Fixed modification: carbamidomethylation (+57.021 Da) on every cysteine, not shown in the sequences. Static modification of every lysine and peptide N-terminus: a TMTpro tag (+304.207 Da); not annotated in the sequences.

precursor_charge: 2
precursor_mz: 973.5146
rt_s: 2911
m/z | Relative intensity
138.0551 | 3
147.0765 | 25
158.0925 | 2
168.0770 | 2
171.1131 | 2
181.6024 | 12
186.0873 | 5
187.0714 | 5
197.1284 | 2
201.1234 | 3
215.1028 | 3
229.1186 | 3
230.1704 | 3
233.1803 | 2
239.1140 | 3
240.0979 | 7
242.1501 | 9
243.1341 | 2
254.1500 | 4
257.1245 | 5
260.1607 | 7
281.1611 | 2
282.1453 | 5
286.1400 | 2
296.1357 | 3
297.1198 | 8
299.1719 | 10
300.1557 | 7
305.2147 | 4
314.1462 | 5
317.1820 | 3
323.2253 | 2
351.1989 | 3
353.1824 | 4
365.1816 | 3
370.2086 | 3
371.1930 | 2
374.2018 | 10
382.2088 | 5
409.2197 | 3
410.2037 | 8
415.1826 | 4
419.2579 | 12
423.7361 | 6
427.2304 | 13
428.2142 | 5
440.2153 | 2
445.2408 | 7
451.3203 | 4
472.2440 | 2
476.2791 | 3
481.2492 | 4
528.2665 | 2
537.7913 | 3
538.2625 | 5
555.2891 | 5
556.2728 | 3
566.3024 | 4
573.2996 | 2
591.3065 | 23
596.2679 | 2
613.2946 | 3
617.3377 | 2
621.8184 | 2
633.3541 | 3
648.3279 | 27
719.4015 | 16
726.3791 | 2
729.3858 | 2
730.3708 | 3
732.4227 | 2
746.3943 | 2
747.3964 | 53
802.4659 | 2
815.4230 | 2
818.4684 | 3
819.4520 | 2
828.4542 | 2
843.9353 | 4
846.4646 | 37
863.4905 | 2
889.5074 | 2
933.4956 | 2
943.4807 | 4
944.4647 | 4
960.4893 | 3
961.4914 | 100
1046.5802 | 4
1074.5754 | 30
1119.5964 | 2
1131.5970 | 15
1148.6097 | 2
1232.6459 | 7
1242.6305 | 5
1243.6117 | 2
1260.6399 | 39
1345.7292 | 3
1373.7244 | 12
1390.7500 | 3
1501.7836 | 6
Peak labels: y1 (147.0765); int QG-CO (158.0925); int IG (171.1131); int QG (186.0873); int GE (187.0714); int DI-CO (201.1234); int VD (215.1028); int DI (229.1186); y2-H2O (242.1501); y2-NH3 (243.1341); int QQ (257.1245); y2 (260.1607); int DIG (286.1400); y3-H2O (299.1719); y3-NH3 (300.1557); intact tag (305.2147); int QQG (314.1462); y3 (317.1820); int ELQ-H2O (353.1824); int LQQ (370.2086); int ELQ (371.1930); int DIGE (415.1826); b1 (419.2579); y4-H2O (427.2304); y4-NH3 (428.2142); y4 (445.2408); b2 (476.2791); y5-NH3 (556.2728); y5 (573.2996); b3 (591.3065); b4 (648.3279); a5 (719.4015); b5-H2O (729.3858); b5-NH3 (730.3708); b5 (747.3964); y7 (815.4230); a6 (818.4684); b6-H2O (828.4542); b6 (846.4646); a7 (933.4956); b7-H2O (943.4807); b7-NH3 (944.4647); b7 (961.4914); a8 (1046.5802); b8 (1074.5754); b9 (1131.5970); a10 (1232.6459); b10-H2O (1242.6305); b10-NH3 (1243.6117); b10 (1260.6399); a11 (1345.7292); b11 (1373.7244); b12 (1501.7836)
Best match: NGDGVVDIGELQQGLQ
How sure: 0.99
Modified residues: only the fixed ones | Theoretical neutral mass: 1945.0077 Da | Share of listed intensity explained: 77% | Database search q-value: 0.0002 | From protein: Mitochondrial adenyl nucleotide antiporter SLC25A24 (Slc25a24, Q8BMD8) | Location: 34-49 | Measured neutral mass: 1945.015 Da | Order taken from the database: none

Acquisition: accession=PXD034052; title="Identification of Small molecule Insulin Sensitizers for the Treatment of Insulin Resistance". Organism: Mus musculus. Recorded for this sample: multiplex: pooled TMTpro-16plex channels of mixed experimental conditions. Digest: trypsin. Run on Orbitrap Eclipse, fragmented with HCD.